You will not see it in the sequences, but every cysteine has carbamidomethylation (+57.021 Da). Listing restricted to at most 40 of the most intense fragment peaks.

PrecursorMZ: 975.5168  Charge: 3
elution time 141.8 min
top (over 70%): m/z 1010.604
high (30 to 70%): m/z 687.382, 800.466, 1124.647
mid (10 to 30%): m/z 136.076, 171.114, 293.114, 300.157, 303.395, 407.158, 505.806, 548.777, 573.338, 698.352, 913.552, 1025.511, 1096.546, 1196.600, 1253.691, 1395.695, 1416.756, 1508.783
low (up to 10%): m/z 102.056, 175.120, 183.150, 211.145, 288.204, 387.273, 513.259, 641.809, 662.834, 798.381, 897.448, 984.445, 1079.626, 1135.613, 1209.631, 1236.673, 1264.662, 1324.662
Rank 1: LGEPSEYAHLVQAIYENPLLNGEVIR (99%)
Modifications: none; Precursor mass error: +7.0 ppm; Explained intensity: 85%; Bonds covered: 18 of 25; Taxon: Drosophila melanogaster; Observed mass: 2923.529 Da
Ion assignments: 102.056 is imm E, 136.076 is imm Y, 171.114 is b2+, 175.120 is y1+, 183.150 is int. PL-CO, 211.145 is int. PL, 288.204 is y2+, 293.114 is int. EY, 300.157 is b3+, 387.273 is y3+, 407.158 is int. YEN, 505.806 is y9++, 573.338 is y5+, 662.834 is b12++, 687.382 is y6+, 698.352 is b13++, 800.466 is y7+, 913.552 is y8+, 984.445 is b9+, 1010.604 is y9+, 1124.647 is y10+, 1196.600 is b11+, 1236.673 is y11-NH3+, 1253.691 is y11+, 1264.662 is y22++, 1324.662 is b12+, 1395.695 is b13+, 1416.756 is y12+, 1508.783 is b14+

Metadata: The analysed material came from Drosophila melanogaster. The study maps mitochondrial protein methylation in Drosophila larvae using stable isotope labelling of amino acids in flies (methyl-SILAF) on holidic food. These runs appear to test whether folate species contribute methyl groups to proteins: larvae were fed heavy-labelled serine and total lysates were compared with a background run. Proteins were digested with trypsin. Fragmentation by HCD.